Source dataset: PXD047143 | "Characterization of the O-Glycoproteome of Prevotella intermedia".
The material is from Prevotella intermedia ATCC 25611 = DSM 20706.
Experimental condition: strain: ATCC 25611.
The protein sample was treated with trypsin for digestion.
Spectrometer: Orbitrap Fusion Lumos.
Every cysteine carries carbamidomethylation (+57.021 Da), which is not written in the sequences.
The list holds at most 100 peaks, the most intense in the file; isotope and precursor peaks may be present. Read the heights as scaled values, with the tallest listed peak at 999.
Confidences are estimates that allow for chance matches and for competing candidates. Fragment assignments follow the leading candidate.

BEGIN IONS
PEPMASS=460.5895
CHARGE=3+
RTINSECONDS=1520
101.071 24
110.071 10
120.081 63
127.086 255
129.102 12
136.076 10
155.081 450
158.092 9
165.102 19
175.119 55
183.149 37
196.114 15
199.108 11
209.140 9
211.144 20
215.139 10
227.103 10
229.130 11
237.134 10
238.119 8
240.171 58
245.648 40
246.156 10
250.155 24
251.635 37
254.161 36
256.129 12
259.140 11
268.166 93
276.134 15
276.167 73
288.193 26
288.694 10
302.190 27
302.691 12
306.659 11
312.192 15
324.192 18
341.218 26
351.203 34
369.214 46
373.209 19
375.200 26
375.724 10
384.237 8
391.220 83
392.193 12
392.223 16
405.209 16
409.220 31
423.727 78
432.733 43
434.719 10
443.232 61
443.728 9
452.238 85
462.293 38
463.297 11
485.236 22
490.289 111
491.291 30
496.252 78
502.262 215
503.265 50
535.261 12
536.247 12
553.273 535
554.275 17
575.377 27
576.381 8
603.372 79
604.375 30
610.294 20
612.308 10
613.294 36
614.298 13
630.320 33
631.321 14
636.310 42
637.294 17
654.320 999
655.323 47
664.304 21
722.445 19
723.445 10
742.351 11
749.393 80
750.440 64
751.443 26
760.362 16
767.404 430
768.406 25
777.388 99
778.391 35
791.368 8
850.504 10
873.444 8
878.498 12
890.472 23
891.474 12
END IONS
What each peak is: [(101.071, "imm Q"), (110.071, "imm H"), (120.081, "imm F"), (158.092, "y1-NH3"), (175.119, "y1"), (196.114, "b3++"), (237.134, "b2-NH3"), (245.648, "b4++"), (251.635, "y4++"), (254.161, "b2"), (259.140, "y2-NH3"), (276.167, "y2"), (302.190, "b5++"), (302.691, "b5++ isotope"), (306.659, "y5-H2O++"), (373.209, "b3-H2O"), (375.724, "b6++"), (391.220, "b3"), (392.223, "b3 isotope"), (405.209, "y3"), (462.293, "a4"), (463.297, "a4 isotope"), (485.236, "y4-NH3"), (490.289, "b4"), (491.291, "b4 isotope"), (502.262, "y4"), (503.265, "y4 isotope"), (575.377, "a5"), (576.381, "a5 isotope"), (603.372, "b5"), (604.375, "b5 isotope"), (612.308, "y5-H2O"), (613.294, "y5-NH3"), (614.298, "y5-NH3 isotope"), (630.320, "y5"), (631.321, "y5 isotope"), (722.445, "a6"), (723.445, "a6 isotope"), (750.440, "b6"), (751.443, "b6 isotope"), (760.362, "y6-NH3"), (777.388, "y6"), (778.391, "y6 isotope"), (850.504, "a7"), (873.444, "y7-NH3"), (878.498, "b7"), (890.472, "y7"), (891.474, "y7 isotope")]
Leading candidate: RPHVIFQPETR
Confidence in the match: 0.99
PTMs: none
Calculated monoisotopic mass: 1378.7470 Da
Error: -0.2 ppm
Bond coverage: 9 of 10
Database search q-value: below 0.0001
Residues the ladder does not order: R1-P2
Likely co-fragmented peptide: GPLTGSYAR/2 at m/z 461.24, with b2 155.081, y2 246.156, b3 268.166, b4 369.214, y3 409.220, y4 496.252, y5 553.273, y6 654.320, y7 767.404